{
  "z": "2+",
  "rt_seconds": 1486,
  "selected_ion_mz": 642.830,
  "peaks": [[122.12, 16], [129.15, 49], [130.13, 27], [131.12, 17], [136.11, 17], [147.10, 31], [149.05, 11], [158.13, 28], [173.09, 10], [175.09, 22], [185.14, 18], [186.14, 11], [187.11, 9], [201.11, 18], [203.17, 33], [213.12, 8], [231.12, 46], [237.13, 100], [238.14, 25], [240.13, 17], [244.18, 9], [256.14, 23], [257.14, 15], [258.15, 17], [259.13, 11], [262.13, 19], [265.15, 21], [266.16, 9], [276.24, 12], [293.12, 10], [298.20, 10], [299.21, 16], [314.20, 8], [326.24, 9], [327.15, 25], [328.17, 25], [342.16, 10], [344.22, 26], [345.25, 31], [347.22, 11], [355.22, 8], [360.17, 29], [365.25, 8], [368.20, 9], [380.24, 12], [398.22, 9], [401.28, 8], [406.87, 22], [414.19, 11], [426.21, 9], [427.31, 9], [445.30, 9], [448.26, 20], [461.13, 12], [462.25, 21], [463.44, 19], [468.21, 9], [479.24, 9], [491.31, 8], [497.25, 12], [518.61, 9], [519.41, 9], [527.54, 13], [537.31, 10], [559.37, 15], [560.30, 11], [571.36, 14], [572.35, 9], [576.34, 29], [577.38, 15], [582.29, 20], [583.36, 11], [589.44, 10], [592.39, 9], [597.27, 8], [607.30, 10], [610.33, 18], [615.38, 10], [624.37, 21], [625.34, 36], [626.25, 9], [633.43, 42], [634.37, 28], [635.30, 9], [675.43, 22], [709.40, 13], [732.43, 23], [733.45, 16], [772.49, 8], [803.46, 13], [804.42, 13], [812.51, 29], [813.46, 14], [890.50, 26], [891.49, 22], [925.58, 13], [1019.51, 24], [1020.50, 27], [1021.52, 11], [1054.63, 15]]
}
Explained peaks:
y1	147.10
y2	276.24
y3	347.22
y4	448.26
y5	576.34
y6	675.43
y7	812.51
y7++	406.87
y8	925.58
y9	1054.63
b2	231.12
b3	360.17
b5	610.33
b6	709.40
y1-H2O	129.15
y2-H2O	258.15
b2-H2O	213.12
b3-H2O	342.16
a2	203.17
a4	445.30
y10++ or b5-H2O	592.39
p-H2O++	633.43
y5 iso1	577.38
y7 iso1	813.46
Possible peptides:
* TEELHVQTAEK, confident
Backbone bonds with an ion: 9 of 10
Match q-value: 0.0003
From protein: Uncharacterized protein (Tb11.02.0800, Q386I2)
Residues: 912-922
Neutral mass: 1283.645 Da
Order taken from the database: T1-E2

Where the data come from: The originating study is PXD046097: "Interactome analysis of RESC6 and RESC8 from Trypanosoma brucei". Taxonomy: Trypanosoma brucei. The study asks how the organizer protein RESC14 shapes protein interactions within the RNA editing substrate binding complex in Trypanosoma brucei mitochondria. RESC6 and RESC8 were TurboID-tagged in a RESC14 RNAi background, biotinylated mitochondrial proteins were pulled down with streptavidin, and the parental 29-13 cells served as the negative control. Conditions of this sample: strain: procyclic form 29-13; material: mitochondrial extract; extract: streptavidin pulldown of biotinylated proteins; genotype: RESC6-TurboID, RESC14 RNAi. Proteolysis: trypsin. Mass spectrometer: Orbitrap Fusion Lumos. Fragmentation method: HCD. Fragment tolerance: 0.5 m/z.